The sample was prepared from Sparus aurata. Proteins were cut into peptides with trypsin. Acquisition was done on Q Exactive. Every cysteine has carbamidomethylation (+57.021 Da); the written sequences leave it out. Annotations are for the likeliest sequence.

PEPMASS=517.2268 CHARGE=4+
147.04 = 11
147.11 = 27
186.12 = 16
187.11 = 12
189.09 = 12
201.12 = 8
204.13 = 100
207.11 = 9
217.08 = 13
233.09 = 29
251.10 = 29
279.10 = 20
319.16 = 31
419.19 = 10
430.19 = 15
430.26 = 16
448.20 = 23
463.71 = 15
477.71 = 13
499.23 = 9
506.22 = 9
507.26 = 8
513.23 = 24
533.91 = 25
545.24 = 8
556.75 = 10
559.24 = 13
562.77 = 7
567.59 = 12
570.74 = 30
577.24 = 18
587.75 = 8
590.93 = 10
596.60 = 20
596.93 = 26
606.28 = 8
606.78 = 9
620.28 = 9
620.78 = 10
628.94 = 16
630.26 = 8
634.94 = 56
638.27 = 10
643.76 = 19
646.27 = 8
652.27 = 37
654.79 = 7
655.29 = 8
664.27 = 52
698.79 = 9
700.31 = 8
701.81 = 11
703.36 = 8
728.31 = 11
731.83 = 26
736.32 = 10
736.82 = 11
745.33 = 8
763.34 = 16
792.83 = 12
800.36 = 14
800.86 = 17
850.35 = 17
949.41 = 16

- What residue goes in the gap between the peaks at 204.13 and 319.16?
  The residue mass of aspartate (D) is 115.03, which matches the gap of 115.03.

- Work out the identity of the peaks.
  y(1) +K at 147.11; y(2) +G at 204.13; y(3) +D at 319.16; y(4) +E at 448.20; y(5) +E at 577.24; y(6) +S at 664.27; y(7) +V at 763.34; y(9) +GE at 949.41; y(13)(2+) at 731.83; y(14)(2+) +H at 800.36; y(14)(3+) at 533.91; y(15)(3+) +T at 567.59; y(16)(3+) +S at 596.60; y(17)(3+) +D at 634.94; b(2) +YD at 279.10; b(9)(2+) at 559.24; b(10)(2+) +G at 587.75; b(11)(2+) +E at 652.27; b(12)(2+) +V at 701.81; b(13)(2+) +S at 745.33; y(2)-H2O at 186.12; y(2)-NH3 at 187.11; y(4)-H2O at 430.19; y(6)-H2O at 646.27; b(11)-NH3(2+) at 643.76; b(13)-H2O(2+) at 736.32; a(2) at 251.10; int. ST at 189.09; int. SE at 217.08; y(16)(3+) 13C at 596.93; b(13)-H2O(2+) 13C at 736.82; y(14)(2+) 13C at 800.86

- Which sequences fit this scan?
  YDSTHGRYHGEVSEEDGK
Confidence in the match: near certain
Alternative assignments: none

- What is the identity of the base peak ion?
  What appears at m/z 204.13 is y(2), namely the last 2 residues (GK), charge 1+.